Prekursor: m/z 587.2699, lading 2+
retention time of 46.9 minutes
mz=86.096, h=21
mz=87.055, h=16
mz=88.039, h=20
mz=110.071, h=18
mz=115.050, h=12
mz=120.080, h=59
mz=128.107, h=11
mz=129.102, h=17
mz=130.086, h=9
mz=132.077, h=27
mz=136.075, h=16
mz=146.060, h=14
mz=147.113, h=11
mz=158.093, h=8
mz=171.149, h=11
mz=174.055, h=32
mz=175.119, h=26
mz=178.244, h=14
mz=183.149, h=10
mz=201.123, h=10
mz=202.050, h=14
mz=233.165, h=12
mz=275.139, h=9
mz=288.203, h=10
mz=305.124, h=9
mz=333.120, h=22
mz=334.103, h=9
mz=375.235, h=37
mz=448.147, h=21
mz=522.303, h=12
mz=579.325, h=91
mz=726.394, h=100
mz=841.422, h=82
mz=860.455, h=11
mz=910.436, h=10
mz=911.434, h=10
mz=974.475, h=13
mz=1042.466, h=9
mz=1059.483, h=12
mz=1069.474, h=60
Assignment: NW[Dioxidation]DFGFSLR
Conf.: 0.90
Mods: dioxidation on W2; Chemical formula: C54H72N14O16; Precursor mass error: +0.1 ppm; Matched intensity: 63%; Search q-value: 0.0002; Measured neutral mass: 1172.525 Da; Order taken from the database: none
Peak identities: imm. L/I = 86.096, a1 = 87.055, imm. D = 88.039, imm. F = 120.080, y1-NH3 = 158.093, y1 = 175.119, int SL = 201.123, y2 = 288.203, a2 = 305.124, b2 = 333.120, int W[Dioxidation]D = 334.103, y3 = 375.235, b3 = 448.147, y4 = 522.303, y5 = 579.325, y6 = 726.394, y7 = 841.422, y8-NH3 = 1042.466, y8 = 1059.483

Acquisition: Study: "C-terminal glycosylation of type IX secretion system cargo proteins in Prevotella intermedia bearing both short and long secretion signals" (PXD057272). Taxon: Prevotella intermedia ATCC 25611 = DSM 20706. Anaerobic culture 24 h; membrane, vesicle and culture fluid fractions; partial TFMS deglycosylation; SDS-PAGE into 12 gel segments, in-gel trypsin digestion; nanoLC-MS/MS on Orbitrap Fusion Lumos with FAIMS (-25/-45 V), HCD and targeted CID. Sample details: strain: ATCC 25611; medium: brain-heart infusion and tryptic soy broth with hemin, vitamin K and cysteine; time: 24 h growth. The protease used was trypsin. Measurements were performed with Orbitrap Fusion Lumos as the instrument.